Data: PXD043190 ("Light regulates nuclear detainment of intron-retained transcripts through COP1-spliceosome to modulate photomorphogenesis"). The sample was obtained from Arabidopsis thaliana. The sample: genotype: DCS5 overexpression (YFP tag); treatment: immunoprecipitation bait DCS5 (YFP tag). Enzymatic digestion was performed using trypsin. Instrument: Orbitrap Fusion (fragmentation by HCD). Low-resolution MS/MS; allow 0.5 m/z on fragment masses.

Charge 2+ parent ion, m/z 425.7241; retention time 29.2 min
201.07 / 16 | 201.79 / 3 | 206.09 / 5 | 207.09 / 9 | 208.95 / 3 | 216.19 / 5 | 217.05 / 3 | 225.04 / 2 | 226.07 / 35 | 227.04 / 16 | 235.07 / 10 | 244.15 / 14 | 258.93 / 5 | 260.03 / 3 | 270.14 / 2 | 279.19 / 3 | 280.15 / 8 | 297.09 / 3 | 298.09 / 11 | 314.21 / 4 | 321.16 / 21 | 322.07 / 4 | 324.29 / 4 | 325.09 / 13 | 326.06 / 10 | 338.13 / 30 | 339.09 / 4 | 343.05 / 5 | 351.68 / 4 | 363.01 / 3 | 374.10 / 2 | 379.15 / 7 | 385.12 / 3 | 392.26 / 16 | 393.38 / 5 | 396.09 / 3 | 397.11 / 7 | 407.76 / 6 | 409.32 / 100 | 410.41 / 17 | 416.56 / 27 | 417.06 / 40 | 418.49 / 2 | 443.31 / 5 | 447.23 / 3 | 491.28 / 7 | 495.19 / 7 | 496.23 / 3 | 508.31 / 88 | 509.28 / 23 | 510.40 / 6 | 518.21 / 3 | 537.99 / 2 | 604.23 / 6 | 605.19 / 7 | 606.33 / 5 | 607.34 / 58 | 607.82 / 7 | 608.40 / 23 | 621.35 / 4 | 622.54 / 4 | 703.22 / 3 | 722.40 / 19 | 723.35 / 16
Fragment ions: 338.13 = y2 +YR | 409.32 = y3 +A | 508.31 = y4 +V | 607.34 = y5 +V | 722.40 = y6 +D | 244.15 = b2 +QD | 321.16 = y2-NH3 | 392.26 = y3-NH3 | 491.28 = y4-NH3 | 226.07 = b2-H2O | 325.09 = b3-H2O | 495.19 = b5-H2O | 216.19 = a2 | 417.06 = precursor-H2O++ | 393.38 = y3-NH3 13C | 410.41 = y3 13C | 509.28 = y4 13C
Hits:
- QDVVAYR - very strong, 99%
Modified residues: none | Monoisotopic mass: 849.4345 Da | Matched intensity: 63% | Backbone bonds with an ion: 5 of 6 | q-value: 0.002 | Stretches of unproven order: Y6-R7